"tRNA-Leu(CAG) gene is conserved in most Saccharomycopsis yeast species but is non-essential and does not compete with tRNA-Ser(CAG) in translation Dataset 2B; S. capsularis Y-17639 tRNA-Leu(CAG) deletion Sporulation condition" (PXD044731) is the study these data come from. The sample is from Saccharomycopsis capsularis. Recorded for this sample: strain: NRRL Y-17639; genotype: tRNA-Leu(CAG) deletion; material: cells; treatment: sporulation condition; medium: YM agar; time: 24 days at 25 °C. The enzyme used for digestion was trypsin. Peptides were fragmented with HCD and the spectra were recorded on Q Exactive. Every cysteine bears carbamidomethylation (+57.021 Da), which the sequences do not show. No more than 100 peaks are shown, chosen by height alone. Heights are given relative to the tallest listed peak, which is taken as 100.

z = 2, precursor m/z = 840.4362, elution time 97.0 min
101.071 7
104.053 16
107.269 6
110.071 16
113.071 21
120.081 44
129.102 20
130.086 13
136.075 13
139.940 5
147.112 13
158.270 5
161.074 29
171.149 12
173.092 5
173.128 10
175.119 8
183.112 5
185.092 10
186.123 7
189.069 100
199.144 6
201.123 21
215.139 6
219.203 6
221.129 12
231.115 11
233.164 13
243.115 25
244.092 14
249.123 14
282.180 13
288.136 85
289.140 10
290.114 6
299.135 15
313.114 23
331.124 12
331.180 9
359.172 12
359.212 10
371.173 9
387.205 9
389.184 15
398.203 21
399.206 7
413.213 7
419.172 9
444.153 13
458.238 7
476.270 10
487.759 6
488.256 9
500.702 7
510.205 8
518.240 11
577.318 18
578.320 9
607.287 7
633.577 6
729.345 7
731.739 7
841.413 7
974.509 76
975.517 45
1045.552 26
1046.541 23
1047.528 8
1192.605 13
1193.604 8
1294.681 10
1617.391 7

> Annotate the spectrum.
y1 147.112; y4 476.270; y5 577.318; y9 974.509; y9++ 487.759; y10 1045.552; y11 1192.605; b2 189.069; b3 288.136; b4 387.205; b5 488.256; y1-H2O 129.102; y1-NH3 130.086; a2 161.074; a4 359.212; int VV-CO 171.149; int VT-CO 173.128; int VT-H2O 183.112; int PS 185.092; int VV 199.144; int VT 201.123; int TF-CO 221.129; int MV 231.115; int TF 249.123; int PSN 299.135; int PSNV 398.203; M immonium 104.053; F immonium 120.081; b3 M+1 289.140; int PSNV M+1 399.206; y5 M+1 578.320; y9 M+1 975.517; y11 M+1 1193.604

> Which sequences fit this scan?
GMVVTFAPSNVTTEVK, firm, 99%

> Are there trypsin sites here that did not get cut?
It has none.

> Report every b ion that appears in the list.
b2, b3, b4 and b5.

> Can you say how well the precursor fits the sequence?
Theoretical m/z 840.4373; mass error -1.3 ppm.